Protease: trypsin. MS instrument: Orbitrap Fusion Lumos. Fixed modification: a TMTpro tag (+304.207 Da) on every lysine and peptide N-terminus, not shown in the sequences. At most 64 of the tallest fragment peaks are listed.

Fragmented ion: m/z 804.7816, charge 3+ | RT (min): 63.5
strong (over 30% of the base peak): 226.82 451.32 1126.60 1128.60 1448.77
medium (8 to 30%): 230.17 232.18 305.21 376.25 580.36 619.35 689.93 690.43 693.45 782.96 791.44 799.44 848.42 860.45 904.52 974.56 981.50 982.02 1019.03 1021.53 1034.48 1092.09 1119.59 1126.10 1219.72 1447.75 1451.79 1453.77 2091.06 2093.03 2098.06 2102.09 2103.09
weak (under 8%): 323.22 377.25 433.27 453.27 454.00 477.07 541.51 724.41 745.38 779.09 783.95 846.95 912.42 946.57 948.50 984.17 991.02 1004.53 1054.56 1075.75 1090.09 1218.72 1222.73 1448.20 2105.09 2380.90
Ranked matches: {"AGWNDADKN(-17.03)GVLEK": "70%"}
Observed mass: 2411.323 Da
Assigned peaks: 305.21 (whole tag) | 376.25 (b1) | 433.27 (b2) | 451.32 (y1) | 580.36 (y2) | 619.35 (b3) | 689.93 (y7 2+) | 690.43 (y7 2+ 13C) | 693.45 (y3) | 782.96 (y9 2+) | 848.42 (b5) | 860.45 (b11 2+) | 946.57 (y6) | 981.50 (b13 2+) | 982.02 (y12-NH3 2+) | 1019.03 (y13 2+) | 1034.48 (b7) | 1448.77 (b8-H2O)